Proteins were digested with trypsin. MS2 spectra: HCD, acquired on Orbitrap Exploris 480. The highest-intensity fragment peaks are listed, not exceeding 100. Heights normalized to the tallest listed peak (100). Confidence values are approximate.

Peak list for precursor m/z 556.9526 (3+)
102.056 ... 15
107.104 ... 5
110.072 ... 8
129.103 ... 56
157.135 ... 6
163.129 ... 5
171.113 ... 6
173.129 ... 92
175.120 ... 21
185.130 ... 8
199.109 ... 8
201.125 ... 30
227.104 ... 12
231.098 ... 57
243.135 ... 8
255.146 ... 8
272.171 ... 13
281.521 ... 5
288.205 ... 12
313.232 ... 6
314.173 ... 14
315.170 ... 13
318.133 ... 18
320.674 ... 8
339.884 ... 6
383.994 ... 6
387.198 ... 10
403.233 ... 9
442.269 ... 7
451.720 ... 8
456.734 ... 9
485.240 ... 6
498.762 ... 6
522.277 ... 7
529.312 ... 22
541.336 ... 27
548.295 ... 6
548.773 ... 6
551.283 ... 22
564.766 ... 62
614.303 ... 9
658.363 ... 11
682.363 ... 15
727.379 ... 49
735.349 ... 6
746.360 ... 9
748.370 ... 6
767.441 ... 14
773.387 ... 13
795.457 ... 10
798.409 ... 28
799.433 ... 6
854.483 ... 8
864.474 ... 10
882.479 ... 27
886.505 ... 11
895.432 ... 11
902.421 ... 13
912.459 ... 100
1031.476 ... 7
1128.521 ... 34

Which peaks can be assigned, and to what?
564.766: y9²⁺
1128.521: y9
541.336: b5
551.283: precursor-NH3³⁺
529.312: y4
175.120: y1
102.056: immonium E
767.441: b7
314.173: int. AIE
272.171: y2
773.387: y6
902.421: y7
658.363: y5
387.198: y6²⁺
614.303: y10²⁺
255.146: y2-NH3
451.720: y7²⁺
320.674: y5-H2O²⁺
442.269: b4
1031.476: y8
735.349: y12²⁺

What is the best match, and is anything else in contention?
KAIEVPEEDEEKPR, high, 90%

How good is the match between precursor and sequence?
Theory gives m/z 556.9528; the error is then -0.4 ppm.

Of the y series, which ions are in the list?
y1, y2, y4, y5, y6, y7, y8, y9, y10 and y12.

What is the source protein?
Putative adenylylsulfate reductase-associated electron transfer protein QmoB (SAMN02745219_03060, A0A1M6L585, Desulfofundulus thermosubterraneus), residues 590 to 603.